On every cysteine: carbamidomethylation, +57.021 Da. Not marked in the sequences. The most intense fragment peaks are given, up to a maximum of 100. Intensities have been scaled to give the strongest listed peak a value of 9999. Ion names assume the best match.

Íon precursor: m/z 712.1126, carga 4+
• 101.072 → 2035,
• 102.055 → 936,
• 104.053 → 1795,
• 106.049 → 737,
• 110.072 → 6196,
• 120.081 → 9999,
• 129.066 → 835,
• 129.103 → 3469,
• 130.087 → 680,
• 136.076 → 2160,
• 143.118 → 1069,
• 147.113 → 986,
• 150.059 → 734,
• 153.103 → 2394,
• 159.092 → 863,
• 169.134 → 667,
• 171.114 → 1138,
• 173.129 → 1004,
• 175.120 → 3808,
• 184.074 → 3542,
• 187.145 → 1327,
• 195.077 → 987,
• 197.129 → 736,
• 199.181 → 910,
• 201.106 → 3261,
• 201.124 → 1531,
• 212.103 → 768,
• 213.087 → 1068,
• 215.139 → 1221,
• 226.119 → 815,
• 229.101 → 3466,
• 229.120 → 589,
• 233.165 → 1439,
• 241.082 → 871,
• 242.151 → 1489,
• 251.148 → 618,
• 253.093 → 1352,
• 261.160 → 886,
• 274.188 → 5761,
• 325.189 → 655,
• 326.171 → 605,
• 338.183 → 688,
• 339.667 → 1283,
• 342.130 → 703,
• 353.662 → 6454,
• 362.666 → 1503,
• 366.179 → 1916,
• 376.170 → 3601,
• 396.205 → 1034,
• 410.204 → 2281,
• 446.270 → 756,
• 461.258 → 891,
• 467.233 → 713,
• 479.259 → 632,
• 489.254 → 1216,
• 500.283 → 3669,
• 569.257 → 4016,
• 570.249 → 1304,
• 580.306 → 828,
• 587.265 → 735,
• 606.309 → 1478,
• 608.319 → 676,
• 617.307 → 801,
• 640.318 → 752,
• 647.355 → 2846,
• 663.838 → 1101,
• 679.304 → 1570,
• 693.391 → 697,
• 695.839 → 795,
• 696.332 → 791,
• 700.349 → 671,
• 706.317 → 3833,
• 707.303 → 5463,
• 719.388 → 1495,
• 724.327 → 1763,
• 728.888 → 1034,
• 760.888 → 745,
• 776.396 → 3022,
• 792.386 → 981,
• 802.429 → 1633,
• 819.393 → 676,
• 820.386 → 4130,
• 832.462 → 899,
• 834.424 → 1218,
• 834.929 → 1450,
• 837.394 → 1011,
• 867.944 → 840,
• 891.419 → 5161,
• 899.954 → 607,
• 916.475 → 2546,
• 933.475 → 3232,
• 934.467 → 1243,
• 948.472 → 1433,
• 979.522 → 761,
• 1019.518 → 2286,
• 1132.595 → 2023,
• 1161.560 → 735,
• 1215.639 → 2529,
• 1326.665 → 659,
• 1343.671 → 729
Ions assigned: 175.120 is y1 | 274.188 is y2 | 500.283 is y4 | 647.355 is y5 | 776.396 is y6 | 891.419 is y7 | 1019.518 is y8 | 1132.595 is y9 | 640.318 is y10++ | 760.888 is y12++ | 834.424 is y13++ | 899.954 is y14++ | 948.472 is y15++ | 587.265 is b5 | 724.327 is b6 | 362.666 is b6++ | 837.394 is b7 | 1215.639 is y10-CH4SO | 608.319 is y10-CH4SO++ | 695.839 is y11-NH3++ | 728.888 is y12-CH4SO++ | 802.429 is y13-CH4SO++ | 867.944 is y14-CH4SO++ | 916.475 is y15-CH4SO++ | 241.082 is b2-NH3 | 342.130 is b3-NH3 | 569.257 is b5-H2O | 570.249 is b5-NH3 | 706.317 is b6-H2O | 707.303 is b6-NH3 | 353.662 is b6-H2O++ | 819.393 is b7-H2O | 820.386 is b7-NH3 | 410.204 is b7-H2O++ | 933.475 is b8-NH3 | 467.233 is b8-NH3++ | 1161.560 is b10-NH3 | 101.072 is a1 | 696.332 is a6 | 187.145 is internal TI-CO | 197.129 is internal TI-H2O | 201.106 is internal PM-CO | 201.124 is internal ID-CO | 215.139 is internal TI | 229.101 is internal PM | 229.120 is internal ID | 233.165 is internal FL-CO | 242.151 is internal LQ | 251.148 is internal HL | 253.093 is internal DH | 261.160 is internal FL | 326.171 is internal PEV | 366.179 is internal IDH | 376.170 is internal PMF | 479.259 is internal IDHL | 489.254 is internal LPMF | 617.307 is internal PMFLQ | 102.055 is imm(E) | 104.053 is imm(M) | 110.072 is imm(H) | 120.081 is imm(F) | 834.929 is y13++ M+1
Likeliest peptide: QETIDHLLPMFLQM[Oxidation]LKDEFPEVR (confident)
Modified residues: oxidation on M14; Calculated monoisotopic mass: 2844.4190 Da; Precursor error: +0.8 ppm; Protein's organism: Neurospora crassa; Residues whose order the peaks leave open: Q1-D5, L12-Q13, P20-E21

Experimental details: The biological material was derived from Neurospora crassa. Experimental condition: strain: FGSC 2489; genotype: wild type; medium: Vogel's salts, pre-grown on 2% sucrose; treatment: D-galacturonic acid + L-rhamnose; dose: 1 mM each; time: 2 minute. The protease here was trypsin. What were the spectra measured on? Q Exactive.